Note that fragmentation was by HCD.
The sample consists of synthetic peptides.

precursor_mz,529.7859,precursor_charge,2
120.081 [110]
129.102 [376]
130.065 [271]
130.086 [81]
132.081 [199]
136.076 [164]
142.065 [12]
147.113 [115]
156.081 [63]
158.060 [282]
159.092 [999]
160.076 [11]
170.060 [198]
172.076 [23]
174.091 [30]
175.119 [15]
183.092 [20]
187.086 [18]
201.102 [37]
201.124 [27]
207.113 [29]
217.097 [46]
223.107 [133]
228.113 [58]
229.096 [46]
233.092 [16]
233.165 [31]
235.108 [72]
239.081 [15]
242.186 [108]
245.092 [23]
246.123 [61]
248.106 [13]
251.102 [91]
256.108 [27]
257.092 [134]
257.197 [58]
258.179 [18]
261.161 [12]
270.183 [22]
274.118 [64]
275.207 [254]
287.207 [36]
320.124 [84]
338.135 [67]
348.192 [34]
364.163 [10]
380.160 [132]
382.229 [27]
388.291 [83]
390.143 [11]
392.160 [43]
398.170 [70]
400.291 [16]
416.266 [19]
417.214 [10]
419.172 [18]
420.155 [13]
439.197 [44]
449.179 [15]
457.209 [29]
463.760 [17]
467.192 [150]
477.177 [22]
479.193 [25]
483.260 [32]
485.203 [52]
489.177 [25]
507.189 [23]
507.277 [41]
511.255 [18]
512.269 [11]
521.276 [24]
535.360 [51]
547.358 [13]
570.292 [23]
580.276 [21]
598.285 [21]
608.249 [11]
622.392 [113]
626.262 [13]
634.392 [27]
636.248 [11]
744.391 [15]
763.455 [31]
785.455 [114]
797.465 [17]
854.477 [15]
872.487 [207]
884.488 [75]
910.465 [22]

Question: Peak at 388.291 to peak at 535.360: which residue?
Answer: The gap equals 147.069 and corresponds to phenylalanine (F), which has a residue mass of 147.068.

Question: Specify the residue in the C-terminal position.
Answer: K, that is, lysine.

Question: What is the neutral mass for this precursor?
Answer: 1057.557 Da, the result of (m/z minus 1.00728) times 2.

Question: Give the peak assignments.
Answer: 147.113 y(1), 275.207 y(2), 388.291 y(3), 535.360 y(4), 622.392 y(5), 785.455 y(6), 872.487 y(7), 274.118 b(2), 129.102 y(1)-H2O, 130.086 y(1)-NH3, 257.197 y(2)-H2O, 258.179 y(2)-NH3, 854.477 y(7)-H2O, 256.108 b(2)-H2O, 419.172 b(3)-H2O, 246.123 a(2), 521.276 parent-NH3^2, 320.124 internal SYS-H2O, 338.135 internal SYS, 348.192 internal SFI, 380.160 internal YSF-H2O, 398.170 internal YSF, 485.203 internal SYSF, 511.255 internal YSFI, 120.081 immonium F, 136.076 immonium Y, 159.092 immonium W

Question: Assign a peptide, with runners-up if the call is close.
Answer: WSYSFIKK [firm, 99%]

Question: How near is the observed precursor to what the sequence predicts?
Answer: With a calculated m/z of 529.7871, the error comes to -2.3 ppm.

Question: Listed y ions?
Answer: y1, y2, y3, y4, y5, y6 and y7.

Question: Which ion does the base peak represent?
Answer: At m/z 159.092 the ion is immonium W, which denotes the immonium ion of tryptophan.

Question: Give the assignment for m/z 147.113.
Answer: Identity of m/z 147.113: y(1) - the last residue (K), charge 1+.